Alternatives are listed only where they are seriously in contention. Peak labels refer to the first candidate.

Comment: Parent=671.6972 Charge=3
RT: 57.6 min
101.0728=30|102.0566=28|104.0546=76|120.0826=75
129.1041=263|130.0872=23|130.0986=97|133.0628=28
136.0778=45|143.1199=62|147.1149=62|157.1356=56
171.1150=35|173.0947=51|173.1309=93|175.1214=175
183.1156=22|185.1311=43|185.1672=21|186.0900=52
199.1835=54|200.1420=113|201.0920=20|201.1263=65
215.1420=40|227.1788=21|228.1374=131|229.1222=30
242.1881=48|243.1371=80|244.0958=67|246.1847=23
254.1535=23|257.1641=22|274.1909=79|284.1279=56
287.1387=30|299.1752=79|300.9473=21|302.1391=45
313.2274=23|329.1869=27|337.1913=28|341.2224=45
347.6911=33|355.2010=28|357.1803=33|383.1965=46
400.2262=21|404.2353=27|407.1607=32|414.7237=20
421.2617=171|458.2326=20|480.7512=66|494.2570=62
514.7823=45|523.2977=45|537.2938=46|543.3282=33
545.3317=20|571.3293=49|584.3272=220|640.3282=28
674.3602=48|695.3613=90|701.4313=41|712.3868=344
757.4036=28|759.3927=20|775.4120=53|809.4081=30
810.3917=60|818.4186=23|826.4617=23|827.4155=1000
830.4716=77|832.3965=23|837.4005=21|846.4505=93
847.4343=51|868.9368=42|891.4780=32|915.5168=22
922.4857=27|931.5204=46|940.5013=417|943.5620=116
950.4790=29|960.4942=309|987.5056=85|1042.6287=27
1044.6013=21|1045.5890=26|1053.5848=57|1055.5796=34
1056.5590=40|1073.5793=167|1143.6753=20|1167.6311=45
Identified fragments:
mz,ion
101.0728,Q immonium
102.0566,E immonium
104.0546,M immonium
120.0826,F immonium
136.0778,Y immonium
173.0947,AT internal
175.1214,y1
186.0900,AN internal
199.1835,LI-CO internal
200.1420,KA internal
201.1263,ID-CO internal
227.1788,LI internal
228.1374,NL internal
229.1222,ID internal
242.1881,b2
244.0958,DQ internal
257.1641,y2-NH3
274.1909,y2
284.1279,ATE-H2O internal
287.1387,TAN internal
299.1752,ANL internal
302.1391,ATE internal
313.2274,b3
341.2224,NLI internal
357.1803,IDQ internal
400.2262,TANL internal
404.2353,y3-NH3
407.1607,DQY internal
414.7237,b8-H2O²⁺
421.2617,y3
480.7512,b9²⁺
537.2938,b10²⁺
584.3272,y4
674.3602,b6
695.3613,y5-NH3
712.3868,y5
757.4036,b7-H2O
775.4120,b7
809.4081,y6-H2O
810.3917,y6-NH3
827.4155,y6
846.4505,b8
922.4857,y7-H2O
940.5013,y7
960.4942,b9
1045.5890,a10
1053.5848,y8
1056.5590,b10-NH3
1073.5793,b10
1167.6311,y9
Rank 1: IKATEMTANLIDQYFVR
Estimated confidence: almost certain, 98%
Modifications: none
Elemental formula: C90H145N23O27S
Calculated mass: 2012.0401 Da
Precursor error: +14.7 ppm
Explained intensity: 69%
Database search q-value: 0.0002
Taxon: Carnobacterium divergens
Measured neutral mass: 2012.070 Da

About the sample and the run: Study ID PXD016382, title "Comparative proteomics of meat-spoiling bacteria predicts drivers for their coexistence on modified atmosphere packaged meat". The sample: material: bacterial cells; medium: meat simulation medium; time: exponential growth phase. The sample was digested using trypsin. The instrument was Q Exactive HF-X, and the fragmentation method was HCD.